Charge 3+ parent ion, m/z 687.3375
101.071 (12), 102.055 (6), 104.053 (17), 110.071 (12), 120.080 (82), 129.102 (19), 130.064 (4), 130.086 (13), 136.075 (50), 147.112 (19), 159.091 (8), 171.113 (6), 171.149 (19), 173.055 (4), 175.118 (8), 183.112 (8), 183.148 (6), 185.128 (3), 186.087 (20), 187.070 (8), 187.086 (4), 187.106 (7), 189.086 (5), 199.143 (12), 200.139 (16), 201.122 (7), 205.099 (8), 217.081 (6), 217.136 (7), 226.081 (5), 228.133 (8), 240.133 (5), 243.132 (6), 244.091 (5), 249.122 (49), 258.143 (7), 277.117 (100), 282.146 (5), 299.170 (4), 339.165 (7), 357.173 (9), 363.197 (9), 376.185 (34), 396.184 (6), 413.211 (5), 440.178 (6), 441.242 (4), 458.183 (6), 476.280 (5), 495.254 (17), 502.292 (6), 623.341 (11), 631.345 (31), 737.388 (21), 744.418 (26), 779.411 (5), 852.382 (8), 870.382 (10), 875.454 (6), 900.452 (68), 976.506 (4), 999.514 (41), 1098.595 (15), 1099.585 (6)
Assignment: QVANVGDADVDTMIENLQK
Confidence: 0.99
Modified residues: none
Explained intensity: 28%
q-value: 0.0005
Observed mass: 2058.991 Da
Fragment annotation: 101.07 [a1] | 102.06 [imm E] | 104.05 [imm M] | 129.10 [y1-H2O] | 130.09 [y1-NH3] | 147.11 [y1] | 200.14 [a2] | 228.13 [b2] | 244.09 [int GDA] | 258.14 [y2-NH3] | 282.15 [b3-NH3] | 299.17 [b3] | 339.17 [int IEN-H2O] | 357.17 [int IEN] | 396.18 [b4-NH3] | 413.21 [b4] | 495.25 [b5-NH3] | 502.29 [y4] | 631.35 [y5] | 744.42 [y6] | 852.38 [b9-H2O] | 870.38 [b9] | 875.45 [y7] | 976.51 [y8]

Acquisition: Protease used: trypsin. Instrument for these spectra: Q Exactive. Charge deconvolution was applied to those fragments whose charge was readable.